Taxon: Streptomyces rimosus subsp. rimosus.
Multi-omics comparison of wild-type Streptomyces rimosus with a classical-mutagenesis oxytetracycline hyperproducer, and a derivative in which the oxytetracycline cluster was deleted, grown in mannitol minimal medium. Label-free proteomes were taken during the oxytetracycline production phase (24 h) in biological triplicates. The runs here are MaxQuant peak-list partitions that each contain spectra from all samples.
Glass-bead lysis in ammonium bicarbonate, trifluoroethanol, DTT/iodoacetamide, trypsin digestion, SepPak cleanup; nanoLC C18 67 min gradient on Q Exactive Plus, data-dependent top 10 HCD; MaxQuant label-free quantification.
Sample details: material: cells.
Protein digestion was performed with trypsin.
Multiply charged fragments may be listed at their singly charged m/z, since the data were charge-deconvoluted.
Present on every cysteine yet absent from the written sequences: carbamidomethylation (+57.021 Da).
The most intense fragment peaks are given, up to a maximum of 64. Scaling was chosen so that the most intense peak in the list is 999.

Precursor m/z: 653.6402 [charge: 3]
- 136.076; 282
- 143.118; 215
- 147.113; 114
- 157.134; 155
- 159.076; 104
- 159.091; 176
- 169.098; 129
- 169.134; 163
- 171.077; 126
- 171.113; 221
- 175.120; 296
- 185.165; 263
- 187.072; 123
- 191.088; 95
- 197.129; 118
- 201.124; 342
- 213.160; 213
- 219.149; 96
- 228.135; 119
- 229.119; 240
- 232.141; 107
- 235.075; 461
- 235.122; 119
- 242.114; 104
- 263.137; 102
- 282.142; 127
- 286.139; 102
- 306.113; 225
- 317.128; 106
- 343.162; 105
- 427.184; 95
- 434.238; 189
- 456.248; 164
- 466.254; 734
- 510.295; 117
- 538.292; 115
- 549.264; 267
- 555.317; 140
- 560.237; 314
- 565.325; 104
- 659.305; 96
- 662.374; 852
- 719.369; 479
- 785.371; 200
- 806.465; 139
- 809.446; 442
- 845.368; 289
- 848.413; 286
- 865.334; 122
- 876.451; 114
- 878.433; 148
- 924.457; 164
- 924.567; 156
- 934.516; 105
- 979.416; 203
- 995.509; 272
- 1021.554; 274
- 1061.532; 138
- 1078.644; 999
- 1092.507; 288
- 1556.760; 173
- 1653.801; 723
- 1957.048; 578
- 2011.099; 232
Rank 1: M[Oxidation]SAPPSYDVADFPVPHGR 99%
Theoretical neutral mass: 1957.8992 Da
Precursor mass error: -0.2 ppm
Matched intensity: 37%
Bonds covered: 11 of 17
Taxon: Streptomyces rimosus
Neutral mass: 1957.899 Da
Identified fragments:
136.076,Imm-Y
171.077,b2-CH4SO
175.120,y1
232.141,y2
235.075,b2
242.114,b3-CH4SO
286.139,internal DVA
306.113,b3
466.254,y4
560.237,internal PPSYD
565.325,y5
659.305,internal PPSYDV
662.374,y6
809.446,y7
865.334,b8
995.509,y9
1556.760,y14
1653.801,y15